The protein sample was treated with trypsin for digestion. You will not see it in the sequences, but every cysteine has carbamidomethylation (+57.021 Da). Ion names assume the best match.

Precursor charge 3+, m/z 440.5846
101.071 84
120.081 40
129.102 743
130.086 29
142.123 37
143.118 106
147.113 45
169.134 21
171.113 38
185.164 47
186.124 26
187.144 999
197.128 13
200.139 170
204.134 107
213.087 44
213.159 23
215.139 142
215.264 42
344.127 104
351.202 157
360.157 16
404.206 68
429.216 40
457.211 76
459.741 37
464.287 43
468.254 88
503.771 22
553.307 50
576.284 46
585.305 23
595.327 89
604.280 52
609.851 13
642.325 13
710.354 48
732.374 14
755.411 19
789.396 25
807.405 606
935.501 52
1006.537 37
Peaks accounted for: 147.113 is y1, 204.134 is y2, 351.202 is y3, 464.287 is y4, 595.327 is y5, 710.354 is y6, 807.405 is y7, 404.206 is y7^2+, 935.501 is y8, 468.254 is y8^2+, 1006.537 is y9, 503.771 is y9^2+, 553.307 is y10^2+, 609.851 is y11^2+, 215.139 is b2, 129.102 is y1-18, 130.086 is y1-17, 186.124 is y2-18, 789.396 is y7-18, 459.741 is y8-17^2+, 197.128 is b2-18, 187.144 is a2, 143.118 is internal VA-28, 171.113 is internal VA, 185.164 is internal LV-28, 200.139 is internal AK, 213.087 is internal PD, 213.159 is internal LV, 344.127 is internal PDM, 360.157 is internal DML, 457.211 is internal PDML, 604.280 is internal PDMLF, 120.081 is immonium F
Proposed peptide: TLVAKPDMLFGK (prob. 0.99)
Error: +0.1 ppm; Backbone bonds with an ion: 11 of 11; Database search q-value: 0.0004; Observed mass: 1318.732 Da; Residues the ladder does not order: none